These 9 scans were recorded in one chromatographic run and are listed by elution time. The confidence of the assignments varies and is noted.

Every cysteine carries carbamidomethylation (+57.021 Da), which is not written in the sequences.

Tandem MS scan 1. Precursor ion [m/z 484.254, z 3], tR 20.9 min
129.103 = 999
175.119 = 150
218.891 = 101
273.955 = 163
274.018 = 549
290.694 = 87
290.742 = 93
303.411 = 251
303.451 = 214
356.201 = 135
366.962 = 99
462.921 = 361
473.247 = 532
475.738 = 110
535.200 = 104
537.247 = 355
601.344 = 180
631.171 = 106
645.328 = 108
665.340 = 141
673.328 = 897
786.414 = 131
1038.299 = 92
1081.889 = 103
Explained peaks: 175.12 -> y1, 537.25 -> y4, 665.34 -> y5, 356.20 -> b3, 673.33 -> b6, 786.41 -> b7, 473.25 -> y4-CH4SO, 601.34 -> y5-CH4SO, 645.33 -> a6, 462.92 -> prec-CH4SO 3+
Sequence: RAQSTEIKSQM(ox)R
Confidence: 90%

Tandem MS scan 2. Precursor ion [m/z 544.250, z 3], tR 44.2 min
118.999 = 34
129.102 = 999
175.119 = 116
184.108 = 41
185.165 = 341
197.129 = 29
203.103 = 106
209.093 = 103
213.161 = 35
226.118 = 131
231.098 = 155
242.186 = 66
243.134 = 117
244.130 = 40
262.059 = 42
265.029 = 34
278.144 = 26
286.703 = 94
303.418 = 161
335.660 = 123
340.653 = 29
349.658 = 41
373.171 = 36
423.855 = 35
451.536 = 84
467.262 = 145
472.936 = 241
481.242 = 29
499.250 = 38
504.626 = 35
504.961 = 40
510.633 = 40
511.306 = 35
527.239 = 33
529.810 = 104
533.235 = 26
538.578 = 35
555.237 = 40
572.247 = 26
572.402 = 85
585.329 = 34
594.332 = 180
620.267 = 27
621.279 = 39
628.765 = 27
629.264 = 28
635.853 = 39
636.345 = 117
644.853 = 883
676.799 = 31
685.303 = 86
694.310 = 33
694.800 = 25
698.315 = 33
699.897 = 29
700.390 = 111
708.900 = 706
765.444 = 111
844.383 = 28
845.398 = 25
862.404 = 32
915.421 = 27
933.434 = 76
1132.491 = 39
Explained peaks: 499.25 -> y4, 862.40 -> y7, 933.43 -> y8, 694.31 -> y12 2+, 244.13 -> b2, 373.17 -> b3, 698.32 -> b6, 349.66 -> b6 2+, 1132.49 -> b10, 243.13 -> y2-H2O, 481.24 -> y4-H2O, 844.38 -> y7-H2O, 915.42 -> y8-H2O, 685.30 -> y12-H2O 2+, 226.12 -> b2-H2O, 340.65 -> b6-H2O 2+, 676.80 -> b12-H2O 2+, 538.58 -> prec-NH3 3+
Sequence: DKESTHAEYAHTEL
Confidence: 90%

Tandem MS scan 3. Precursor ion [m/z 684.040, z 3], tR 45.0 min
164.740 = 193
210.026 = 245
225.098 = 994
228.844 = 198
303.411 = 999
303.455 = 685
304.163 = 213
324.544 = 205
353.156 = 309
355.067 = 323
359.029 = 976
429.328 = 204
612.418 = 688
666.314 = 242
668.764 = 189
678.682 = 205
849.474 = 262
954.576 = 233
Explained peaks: 612.42 -> y5, 954.58 -> y8, 849.47 -> y15 2+, 225.10 -> b2, 353.16 -> b3, 666.31 -> b6
Sequence: SHQALENTSKVQDPIVKR
Confidence: 90%

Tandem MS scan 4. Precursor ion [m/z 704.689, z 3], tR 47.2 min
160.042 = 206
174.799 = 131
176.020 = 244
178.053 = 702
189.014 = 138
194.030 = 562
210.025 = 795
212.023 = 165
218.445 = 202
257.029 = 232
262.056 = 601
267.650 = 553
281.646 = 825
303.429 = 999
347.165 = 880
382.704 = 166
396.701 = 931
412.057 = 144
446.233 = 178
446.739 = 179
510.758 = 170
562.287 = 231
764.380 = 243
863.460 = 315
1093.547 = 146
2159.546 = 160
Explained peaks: 764.38 -> y7, 863.46 -> y8, 562.29 -> b5, 281.65 -> b5 2+, 347.17 -> b6 2+, 396.70 -> b7 2+, 446.23 -> b8 2+, 510.76 -> b9 2+, 446.74 -> b8 2+ M+1
Sequence: RGNPHMVVETQVDVQSTSK
Confidence: 90%

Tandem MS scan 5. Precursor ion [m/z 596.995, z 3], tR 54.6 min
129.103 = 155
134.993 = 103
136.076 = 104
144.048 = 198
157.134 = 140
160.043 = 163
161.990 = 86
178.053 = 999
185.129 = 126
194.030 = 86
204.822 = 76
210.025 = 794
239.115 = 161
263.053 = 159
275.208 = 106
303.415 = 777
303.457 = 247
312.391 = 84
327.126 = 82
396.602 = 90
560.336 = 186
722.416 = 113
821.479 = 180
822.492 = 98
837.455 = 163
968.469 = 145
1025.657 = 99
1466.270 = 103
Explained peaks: 275.21 -> y2, 560.34 -> y5, 837.46 -> y7, 968.47 -> y8, 185.13 -> b2, 722.42 -> b7, 821.48 -> b8, 129.10 -> y1-H2O, 157.13 -> a2, 136.08 -> Imm-Y
Sequence: LAVTHSLVMNYGLDKK
Confidence: 90%

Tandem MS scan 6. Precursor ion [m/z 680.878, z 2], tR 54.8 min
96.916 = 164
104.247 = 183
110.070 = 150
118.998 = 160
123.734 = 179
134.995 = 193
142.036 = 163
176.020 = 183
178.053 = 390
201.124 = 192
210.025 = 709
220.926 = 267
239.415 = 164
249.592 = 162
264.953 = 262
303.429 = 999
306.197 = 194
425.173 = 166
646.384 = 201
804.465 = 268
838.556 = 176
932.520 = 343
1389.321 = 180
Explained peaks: 646.38 -> y6, 804.47 -> y8, 932.52 -> y9, 201.12 -> b2
Sequence: LSVEQSAVGLTTR
Confidence: 90%

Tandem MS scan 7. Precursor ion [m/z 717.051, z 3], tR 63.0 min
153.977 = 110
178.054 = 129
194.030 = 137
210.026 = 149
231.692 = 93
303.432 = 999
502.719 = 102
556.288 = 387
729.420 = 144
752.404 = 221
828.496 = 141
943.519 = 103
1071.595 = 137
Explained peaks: 729.42 -> y6, 828.50 -> y7, 943.52 -> y8, 1071.60 -> y9, 556.29 -> b5, 752.40 -> b7
Sequence: FTAHVPVPTQQDVQEALLR
Confidence: 90%

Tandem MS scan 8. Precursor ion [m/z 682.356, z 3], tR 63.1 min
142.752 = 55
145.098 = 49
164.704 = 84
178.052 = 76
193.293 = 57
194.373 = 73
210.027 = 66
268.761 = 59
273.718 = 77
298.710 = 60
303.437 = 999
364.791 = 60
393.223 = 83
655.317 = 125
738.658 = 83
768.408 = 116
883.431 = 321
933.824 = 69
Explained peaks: 393.22 -> y3, 655.32 -> y5, 768.41 -> y6, 883.43 -> y7
Sequence: IAHGKVDVNEVDLFDAFR
Confidence: 60%

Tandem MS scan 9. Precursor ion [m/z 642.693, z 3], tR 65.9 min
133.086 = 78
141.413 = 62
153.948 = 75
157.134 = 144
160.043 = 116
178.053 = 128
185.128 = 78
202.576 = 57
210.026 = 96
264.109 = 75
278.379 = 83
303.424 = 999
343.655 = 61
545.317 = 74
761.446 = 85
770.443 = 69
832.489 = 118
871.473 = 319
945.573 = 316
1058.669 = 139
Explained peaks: 761.45 -> y7, 832.49 -> y8, 945.57 -> y9, 1058.67 -> y10, 770.44 -> y15 2+, 871.47 -> y17 2+, 185.13 -> b2, 157.13 -> a2
Sequence: LADSGLSSHILASSVSLLR
Confidence: 90%

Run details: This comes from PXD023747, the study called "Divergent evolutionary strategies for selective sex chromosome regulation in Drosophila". Organism: Drosophila virilis. Sample conditions: treatment: FLAG-only control pull-down; extract: anti-FLAG affinity purification, on-bead tryptic digest. Peptides were produced with trypsin as the protease. Run on Q Exactive HF, fragmented with HCD.